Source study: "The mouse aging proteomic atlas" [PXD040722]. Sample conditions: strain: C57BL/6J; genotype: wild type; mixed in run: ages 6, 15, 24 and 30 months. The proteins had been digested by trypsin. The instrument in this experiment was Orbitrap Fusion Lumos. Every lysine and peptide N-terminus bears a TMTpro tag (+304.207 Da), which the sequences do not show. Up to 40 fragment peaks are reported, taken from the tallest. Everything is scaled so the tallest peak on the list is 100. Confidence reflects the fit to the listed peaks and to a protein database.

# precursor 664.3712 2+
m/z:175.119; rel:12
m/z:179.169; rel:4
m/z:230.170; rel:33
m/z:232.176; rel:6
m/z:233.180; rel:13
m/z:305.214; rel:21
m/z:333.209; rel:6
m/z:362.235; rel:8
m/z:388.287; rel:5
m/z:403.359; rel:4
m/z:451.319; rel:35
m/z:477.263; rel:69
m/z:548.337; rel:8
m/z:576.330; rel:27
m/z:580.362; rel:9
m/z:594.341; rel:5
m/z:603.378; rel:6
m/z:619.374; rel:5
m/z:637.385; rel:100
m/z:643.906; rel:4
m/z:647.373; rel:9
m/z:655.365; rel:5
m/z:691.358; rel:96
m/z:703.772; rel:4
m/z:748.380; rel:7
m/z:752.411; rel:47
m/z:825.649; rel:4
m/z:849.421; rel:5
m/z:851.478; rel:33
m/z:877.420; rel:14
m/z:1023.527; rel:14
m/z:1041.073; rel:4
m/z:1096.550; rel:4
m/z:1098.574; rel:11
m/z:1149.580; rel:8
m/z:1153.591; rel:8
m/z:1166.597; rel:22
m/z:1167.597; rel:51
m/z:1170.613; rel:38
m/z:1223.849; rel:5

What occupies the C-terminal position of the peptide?
K (lysine).

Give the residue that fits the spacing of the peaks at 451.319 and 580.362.
The interval measures 129.043 and matches glutamate (E), residue mass 129.043.

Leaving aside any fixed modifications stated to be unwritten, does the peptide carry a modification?
Yes. On the peptide: deamidation on N4.

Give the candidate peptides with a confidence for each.
GDVN[Deamidated]GEK (very high)

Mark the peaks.
intact tag 305.214
b1 362.235
y1 451.319
b2 477.263
a3 548.337
b3 576.330
y2 580.362
y3-H2O 619.374
y3 637.385
p-H2O++ 655.365
b4 691.358
b5 748.380
y4 752.411
a6 849.421
y5 851.478
b6 877.420

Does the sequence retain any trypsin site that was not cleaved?
None present.

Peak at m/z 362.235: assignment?
m/z 362.235 represents b1, namely the first residue (G), charge 1+.